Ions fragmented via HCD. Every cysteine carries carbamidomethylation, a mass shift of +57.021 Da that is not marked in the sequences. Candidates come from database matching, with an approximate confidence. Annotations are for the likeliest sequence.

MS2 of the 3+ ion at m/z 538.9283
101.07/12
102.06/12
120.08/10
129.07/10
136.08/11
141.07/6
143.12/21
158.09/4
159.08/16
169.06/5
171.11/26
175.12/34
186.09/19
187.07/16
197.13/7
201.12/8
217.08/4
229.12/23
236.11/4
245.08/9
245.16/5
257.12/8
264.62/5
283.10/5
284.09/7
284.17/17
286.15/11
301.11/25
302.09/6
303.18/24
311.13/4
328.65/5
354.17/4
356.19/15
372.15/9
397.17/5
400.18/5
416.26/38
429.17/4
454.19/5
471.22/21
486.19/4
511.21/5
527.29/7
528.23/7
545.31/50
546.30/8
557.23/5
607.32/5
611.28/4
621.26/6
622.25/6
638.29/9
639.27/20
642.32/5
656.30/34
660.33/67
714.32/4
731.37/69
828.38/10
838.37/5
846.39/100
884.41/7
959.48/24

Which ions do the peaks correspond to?
ion	m/z
y1 +R	175.12
y2 +Q	303.18
y3 +L	416.26
y5 +DE	660.33
y6 +A	731.37
y7 +D	846.39
y8 +I	959.48
b2 +VA	171.11
b4 +GQ	356.19
b5 +D	471.22
b7 +GQ	656.30
b9 +ID	884.41
y1-NH3	158.09
y2-NH3	286.15
y4-H2O	527.29
y5-H2O	642.32
y7-H2O	828.38
y13-NH3(2+)	714.32
b5-NH3	454.19
b6-NH3	511.21
b7-H2O	638.29
b7-NH3	639.27
a2	143.12
internal AG	129.07
internal DA-CO	159.08
internal GQ	186.09
internal DA	187.07
internal ID-CO	201.12
internal DE-CO	217.08
internal ID	229.12
internal DE	245.08
internal AGQ	257.12
internal GQD	301.11
internal AGQD	372.15
Q immonium	101.07
E immonium	102.06

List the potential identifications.
#1 VAGQDGQIDADELQR [confident, 99%]

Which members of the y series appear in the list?
y1, y2, y3, y5, y6, y7 and y8.

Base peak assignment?
The signal at m/z 846.39 is annotated y7: the last 7 residues (DADELQR), charge 1+.

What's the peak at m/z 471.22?
The peak at m/z 471.22 is the ion b5, which here means the first 5 residues (VAGQD), charge 1+.